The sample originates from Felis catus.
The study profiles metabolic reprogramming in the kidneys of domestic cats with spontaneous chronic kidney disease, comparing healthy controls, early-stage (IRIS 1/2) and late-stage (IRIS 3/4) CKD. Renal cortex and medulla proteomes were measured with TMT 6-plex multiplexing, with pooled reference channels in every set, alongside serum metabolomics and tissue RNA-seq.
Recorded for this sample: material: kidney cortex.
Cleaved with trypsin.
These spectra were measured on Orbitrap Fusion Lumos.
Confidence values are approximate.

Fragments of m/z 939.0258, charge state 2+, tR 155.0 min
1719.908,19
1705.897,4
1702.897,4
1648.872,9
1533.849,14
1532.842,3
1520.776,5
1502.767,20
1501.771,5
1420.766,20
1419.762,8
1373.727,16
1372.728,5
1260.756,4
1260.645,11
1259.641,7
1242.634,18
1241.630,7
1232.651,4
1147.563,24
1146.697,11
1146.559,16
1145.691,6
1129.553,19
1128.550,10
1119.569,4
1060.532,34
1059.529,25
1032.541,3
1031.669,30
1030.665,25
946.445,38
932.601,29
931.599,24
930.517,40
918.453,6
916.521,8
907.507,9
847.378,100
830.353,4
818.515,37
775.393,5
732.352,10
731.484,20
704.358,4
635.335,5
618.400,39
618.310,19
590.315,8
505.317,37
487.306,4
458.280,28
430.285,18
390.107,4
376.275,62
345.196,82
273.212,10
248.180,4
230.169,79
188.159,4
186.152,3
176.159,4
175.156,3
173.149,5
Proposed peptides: {"(+229.16)-DIC(+57.02)NDVLSLLEK(+229.16)": "confident"}
Mods: a TMT 6/10/11-plex tag on the N-terminus, carbamidomethylation on C3 and a TMT 6/10/11-plex tag on K12 | Monoisotopic mass: 1876.0381 Da | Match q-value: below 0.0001 | Protein: 14-3-3 domain-containing protein (YWHAZ, A0ABI7YZZ8) | Position in protein: 92-103 | Organism: Felis catus
Fragment annotation:
1719.908,19 ?
1705.897,4 ?
1702.897,4 ?
1648.872,9 ?
1533.849,14 ?
1532.842,3 y11
1520.776,5 ?
1502.767,20 ?
1501.771,5 b11
1420.766,20 ?
1419.762,8 y10
1373.727,16 ?
1372.728,5 b10
1260.756,4 ?
1260.645,11 ?
1259.641,7 b9
1242.634,18 ?
1241.630,7 b9-H2O
1232.651,4 ?
1147.563,24 ?
1146.697,11 ?
1146.559,16 b8
1145.691,6 y8
1129.553,19 ?
1128.550,10 b8-H2O
1119.569,4 ?
1060.532,34 ?
1059.529,25 b7
1032.541,3 ?
1031.669,30 y7 iso1
1030.665,25 y7
946.445,38 b6
932.601,29 y6 iso1
931.599,24 y6
930.517,40 precursor-NH3++
918.453,6 a6
916.521,8 ?
907.507,9 ?
847.378,100 b5
830.353,4 b5-NH3
818.515,37 y5
775.393,5 ?
732.352,10 b4
731.484,20 y4
704.358,4 a4
635.335,5 ?
618.400,39 y3
618.310,19 b3
590.315,8 a3
505.317,37 y2
487.306,4 y2-H2O
458.280,28 b2
430.285,18 a2
390.107,4 C(+57.02)ND internal
376.275,62 y1
345.196,82 b1
273.212,10 ?
248.180,4 ?
230.169,79 tag ion
188.159,4 ?
186.152,3 ?
176.159,4 ?
175.156,3 ?
173.149,5 ?